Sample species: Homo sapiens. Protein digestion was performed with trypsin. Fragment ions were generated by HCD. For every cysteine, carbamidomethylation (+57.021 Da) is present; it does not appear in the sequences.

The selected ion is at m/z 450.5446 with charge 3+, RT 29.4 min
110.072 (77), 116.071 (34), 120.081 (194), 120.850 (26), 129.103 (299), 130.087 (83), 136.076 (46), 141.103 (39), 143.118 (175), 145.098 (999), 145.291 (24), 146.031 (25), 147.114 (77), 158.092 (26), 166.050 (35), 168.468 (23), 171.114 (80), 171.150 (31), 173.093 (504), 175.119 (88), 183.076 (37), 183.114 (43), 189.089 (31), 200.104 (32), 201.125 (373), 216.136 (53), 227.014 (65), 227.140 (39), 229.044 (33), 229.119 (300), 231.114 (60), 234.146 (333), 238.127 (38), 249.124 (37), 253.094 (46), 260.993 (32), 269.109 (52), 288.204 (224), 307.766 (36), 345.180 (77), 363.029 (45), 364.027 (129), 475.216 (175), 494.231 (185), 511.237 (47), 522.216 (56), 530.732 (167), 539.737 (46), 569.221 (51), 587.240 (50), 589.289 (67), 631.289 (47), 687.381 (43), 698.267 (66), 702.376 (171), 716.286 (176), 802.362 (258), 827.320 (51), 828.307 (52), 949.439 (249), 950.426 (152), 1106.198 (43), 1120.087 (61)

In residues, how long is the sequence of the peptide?
Residues: 12.

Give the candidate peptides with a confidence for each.
- TAVEFGNHMESK, 0.99

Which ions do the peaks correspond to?
110.072,Imm-H
120.081,Imm-F
129.103,y1-H2O
130.087,y1-NH3
143.118,internal-AV-CO
145.098,a2
147.114,y1
171.114,internal-AV
173.093,b2
201.125,internal-VE-CO
216.136,y2-H2O
229.119,internal-VE
234.146,y2
269.109,internal-HM
345.180,y3-H2O
475.216,y8++
494.231,y4
530.732,y9-H2O++
539.737,y9++
631.289,y5
802.362,y7